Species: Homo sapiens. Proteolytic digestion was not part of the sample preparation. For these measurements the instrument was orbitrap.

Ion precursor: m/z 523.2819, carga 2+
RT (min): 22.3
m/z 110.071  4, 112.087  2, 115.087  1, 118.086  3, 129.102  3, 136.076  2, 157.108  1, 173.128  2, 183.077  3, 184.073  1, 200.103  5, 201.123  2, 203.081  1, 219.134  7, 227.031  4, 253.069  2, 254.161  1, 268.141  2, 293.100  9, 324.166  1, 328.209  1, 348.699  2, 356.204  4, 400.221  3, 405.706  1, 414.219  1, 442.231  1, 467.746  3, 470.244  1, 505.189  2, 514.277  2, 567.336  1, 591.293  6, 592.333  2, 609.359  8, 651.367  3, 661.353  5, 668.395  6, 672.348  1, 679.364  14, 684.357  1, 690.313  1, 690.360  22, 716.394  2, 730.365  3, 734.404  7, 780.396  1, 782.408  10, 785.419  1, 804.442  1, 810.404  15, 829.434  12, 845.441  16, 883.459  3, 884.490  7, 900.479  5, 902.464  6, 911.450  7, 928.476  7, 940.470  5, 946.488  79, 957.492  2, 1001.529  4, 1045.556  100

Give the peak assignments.
112.087: imm. R-NH3
118.086: y1
183.077: b2-NH3
200.103: b2
201.123: y2-H2O
219.134: y2
328.209: a3
348.699: b6^2+
356.204: b3
405.706: b7-NH3^2+
414.219: b7^2+
514.277: precursor-H2O^2+
592.333: b5-NH3
609.359: b5
672.348: y6-H2O
679.364: b6-NH3
690.360: y6
810.404: b7-NH3
829.434: y7-NH3
900.479: a8
911.450: b8-NH3
928.476: b8
957.492: y8-NH3
1045.556: precursor

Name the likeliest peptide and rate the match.
AQRPRSMTV
P(correct): 0.99
Lower-ranked matches: -